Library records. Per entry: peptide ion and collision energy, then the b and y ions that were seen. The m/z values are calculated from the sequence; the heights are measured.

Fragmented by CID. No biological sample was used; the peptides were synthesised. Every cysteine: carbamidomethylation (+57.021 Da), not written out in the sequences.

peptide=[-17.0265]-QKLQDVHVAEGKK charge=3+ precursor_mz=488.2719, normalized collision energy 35
147.113 40 y1
240.134 100 b2
316.192 30 y6^2
332.229 70 y3
353.218 100 b3
384.722 160 y7^2
416.719 240 b7^2
434.256 999 y8^2
461.272 40 y4
466.253 160 b8^2
481.277 40 b4
501.772 20 b9^2
532.309 260 y5
555.799 130 y10^2
566.293 70 b10^2
594.804 30 b11^2
596.304 599 b5
612.341 490 y11^2
631.377 280 y6
658.852 490 b12^2
695.372 70 b6
768.436 30 y7
832.431 90 b7
931.500 30 b8
982.532 10 y9
1002.537 20 b9
1131.579 40 b10
1188.601 20 b11

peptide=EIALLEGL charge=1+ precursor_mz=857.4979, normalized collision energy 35
243.134 30 b2
314.171 60 b3
318.166 30 y3
427.255 330 b4
431.250 160 y4
540.339 400 b5
544.334 150 y5
615.371 190 y6
669.382 999 b6
726.403 719 b7
728.455 40 y7

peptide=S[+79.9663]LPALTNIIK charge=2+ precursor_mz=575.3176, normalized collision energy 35
260.197 20 y2
281.090 70 b2
351.231 20 y6^2
378.142 10 b3
435.276 999 y8^2
449.180 20 b4
487.324 40 y4
562.264 70 b5
588.372 170 y5
701.456 50 y6
772.493 30 y7
869.545 290 y8
1003.522 20 b9

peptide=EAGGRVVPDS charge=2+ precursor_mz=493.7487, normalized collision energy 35
318.130 999 y3
383.714 20 b8^2
417.198 30 y4
441.227 50 b9^2
471.231 10 b5
570.299 20 b6
669.368 569 b7
786.410 30 y8

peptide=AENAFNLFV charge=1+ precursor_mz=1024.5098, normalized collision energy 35
386.167 15 b4
492.282 29 y4
533.235 73 b5
639.350 44 y5
647.278 118 b6
710.387 15 y6
760.362 911 b7
824.430 59 y7
907.431 999 b8

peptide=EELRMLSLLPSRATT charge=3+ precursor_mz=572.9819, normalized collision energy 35
316.672 240 y6^2
373.214 50 y7^2
473.272 20 y9^2
486.763 230 b8^2
528.278 20 b4
529.814 90 y10^2
535.283 160 y5
543.305 599 b9^2
632.336 999 y6
713.398 10 b12^2
729.927 20 y13^2
745.420 40 y7
748.916 50 b13^2
799.440 200 b14^2
859.434 20 b7
972.518 130 b8
1085.602 70 b9

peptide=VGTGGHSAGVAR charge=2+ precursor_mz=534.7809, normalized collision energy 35
175.119 50 y1
246.156 40 y2
258.145 10 b3
298.643 20 b7^2
349.191 180 y7^2
372.188 20 b5
377.701 60 y8^2
402.246 150 y4
406.212 90 y9^2
412.206 10 b10^2
447.725 180 b11^2
456.736 999 y10^2
473.283 110 y5
485.247 509 y11^2
509.247 60 b6
560.315 250 y6
596.279 40 b7
667.316 50 b8
697.374 130 y7
724.337 40 b9
754.395 30 y8
811.417 10 y9
823.406 50 b10
912.465 20 y10

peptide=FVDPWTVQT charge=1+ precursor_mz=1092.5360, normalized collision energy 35
645.303 60 b5
731.372 260 y6
746.351 210 b6
845.419 999 b7
846.399 100 y7
973.478 529 b8

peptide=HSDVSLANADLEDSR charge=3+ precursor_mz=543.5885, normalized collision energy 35
175.119 57 y1
189.093 14 y3^2
225.098 29 b2
253.614 14 y4^2
262.151 171 y2
263.616 43 b5^2
310.156 128 y5^2
320.158 86 b6^2
340.125 57 b3
355.677 385 b7^2
367.669 86 y6^2
377.178 285 y3
403.188 143 y7^2
412.698 371 b8^2
439.194 285 b4
448.217 985 b9^2
460.209 357 y8^2
495.728 214 y9^2
505.731 314 b10^2
506.221 999 y4
526.226 699 b5
552.270 29 y10^2
562.273 642 b11^2
595.786 57 y11^2
619.305 385 y5
626.794 228 b12^2
639.310 414 b6
645.320 171 y12^2
684.307 143 b13^2
702.834 57 y13^2
710.347 371 b7
727.823 114 b14^2
734.332 871 y6
746.350 500 y14^2
805.369 185 y7
824.390 157 b8
895.427 43 b9
919.412 157 y8
990.449 43 y9
1010.454 128 b10

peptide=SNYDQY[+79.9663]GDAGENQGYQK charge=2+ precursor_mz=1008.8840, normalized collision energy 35
365.146 30 b3
438.235 30 y3
480.173 70 b4
495.256 210 y4
497.733 20 y9^2
555.247 40 y10^2
608.231 100 b5
623.315 90 y5
705.272 30 y12^2
737.358 350 y6
769.301 120 y13^2
826.815 729 y14^2
851.261 90 b6
866.400 80 y7
908.282 999 b7
923.422 500 y8
965.368 140 y16^2
994.459 490 y9
1023.309 100 b8
1094.346 110 b9
1109.486 80 y10
1151.368 20 b10
1166.507 509 y11
1280.410 90 b11
1394.453 50 b12
1409.537 450 y12
1522.512 80 b13
1537.595 20 y13
1579.533 10 b14
1652.622 130 y14
1742.597 60 b15
1870.655 50 b16

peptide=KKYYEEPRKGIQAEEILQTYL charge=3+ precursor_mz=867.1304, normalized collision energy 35
295.165 46 y2
396.213 31 y3
524.271 31 y4
547.785 31 b8^2
611.833 31 b9^2
637.356 46 y5
696.885 15 b11^2
712.366 61 b5
760.915 108 b12^2
796.433 61 b13^2
831.465 15 y14^2
841.409 154 b6
879.991 169 y15^2
925.476 92 b15^2
944.512 15 y16^2
982.018 292 b16^2
1009.034 31 y17^2
1038.560 554 b17^2
1079.562 31 y9
1090.565 61 y18^2
1094.563 61 b8
1102.589 999 b18^2
1153.113 707 b19^2
1172.097 246 y19^2
1234.645 92 b20^2
1236.145 169 y20^2